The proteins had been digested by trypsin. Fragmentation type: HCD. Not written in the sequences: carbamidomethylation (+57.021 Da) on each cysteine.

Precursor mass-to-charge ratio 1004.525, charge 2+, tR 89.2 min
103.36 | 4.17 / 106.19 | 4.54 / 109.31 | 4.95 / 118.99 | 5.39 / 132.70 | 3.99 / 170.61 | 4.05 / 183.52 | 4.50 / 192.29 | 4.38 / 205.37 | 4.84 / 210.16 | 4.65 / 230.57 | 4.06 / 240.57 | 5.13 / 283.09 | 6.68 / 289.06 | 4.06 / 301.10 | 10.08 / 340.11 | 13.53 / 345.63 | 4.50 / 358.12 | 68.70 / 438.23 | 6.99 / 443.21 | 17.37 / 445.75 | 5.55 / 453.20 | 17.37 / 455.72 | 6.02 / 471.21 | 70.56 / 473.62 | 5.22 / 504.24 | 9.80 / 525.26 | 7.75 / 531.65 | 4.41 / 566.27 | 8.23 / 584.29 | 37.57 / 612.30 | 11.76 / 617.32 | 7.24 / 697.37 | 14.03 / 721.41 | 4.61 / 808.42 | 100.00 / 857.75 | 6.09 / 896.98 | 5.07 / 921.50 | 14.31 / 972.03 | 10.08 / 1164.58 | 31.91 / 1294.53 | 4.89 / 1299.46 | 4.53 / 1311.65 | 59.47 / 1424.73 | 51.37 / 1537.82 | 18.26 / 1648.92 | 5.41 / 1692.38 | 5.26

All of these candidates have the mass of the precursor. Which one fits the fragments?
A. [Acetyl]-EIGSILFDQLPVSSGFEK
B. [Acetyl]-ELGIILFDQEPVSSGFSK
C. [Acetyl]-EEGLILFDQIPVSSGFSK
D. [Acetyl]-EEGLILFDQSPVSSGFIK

C. Number of matched b and y ions: 0 for A, 4 for B, 14 for C and 10 for D.

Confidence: 90%
Matched peaks:
- 283.09: b2-H2O
- 301.10: b2
- 340.11: b3-H2O
- 358.12: b3
- 438.23: y4
- 443.21: a4
- 453.20: b4-H2O
- 471.21: b4
- 504.24: LFDQ internal
- 525.26: y5
- 566.27: b5-H2O
- 584.29: b5
- 612.30: y6
- 697.37: b6
- 808.42: y8
- 921.50: y9
- 1164.58: y11
- 1311.65: y12
- 1424.73: y13
- 1537.82: y14